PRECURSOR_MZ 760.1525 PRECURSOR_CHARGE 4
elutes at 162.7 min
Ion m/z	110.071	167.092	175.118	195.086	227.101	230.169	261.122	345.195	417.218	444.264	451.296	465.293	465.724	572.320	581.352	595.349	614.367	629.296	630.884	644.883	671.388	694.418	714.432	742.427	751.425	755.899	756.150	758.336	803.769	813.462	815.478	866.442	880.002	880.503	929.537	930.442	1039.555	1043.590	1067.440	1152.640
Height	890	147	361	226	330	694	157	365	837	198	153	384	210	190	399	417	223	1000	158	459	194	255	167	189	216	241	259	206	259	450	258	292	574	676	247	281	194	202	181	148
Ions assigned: y6 (629.296), Imm-H (110.071), y4 (417.218), tag ion (230.169), b11^2+ isotope (880.503), b11^2+ (880.002), b7^2+ (644.883), b6^2+ (595.349), b4^2+ (465.293), b1 (345.195), y1 (175.118), EP internal (227.101), p-17^4+ isotope (756.150), b17^3+ (803.769), b10^2+ (815.478), b8^2+ (694.418), b12^2+ (929.537), p-17^4+ (755.899), GH internal (195.086), y7 (758.336), b14^2+ (1043.590), b2 (444.264), b3 (572.320), y10 (1067.440), PY internal (261.122), GH-28 internal (167.092)
Peptide call: [TMT6plex]-DVQK[TMT6plex]PYVVELEVLDGHEPDGGQR, probability 99%
Modified residues: a TMT 6/10/11-plex tag on the N-terminus and a TMT 6/10/11-plex tag on K4
Formula: C128[13C]8H215N33[15N]2O43
Calculated mass: 3036.5922 Da
Bond coverage: 16 of 22
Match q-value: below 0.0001
Protein match: Acyl-coenzyme A thioesterase 2, mitochondrial (Acot2, O55171)
Organism: Rattus norvegicus
Order taken from the database: P5-Y6, E9-L10, G15-H16, P18-D19, G20-Q22

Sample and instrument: Species listed for the study: Mus musculus and Rattus norvegicus. The protein sample was treated with trypsin for digestion. The instrument in this experiment was Q Exactive HF.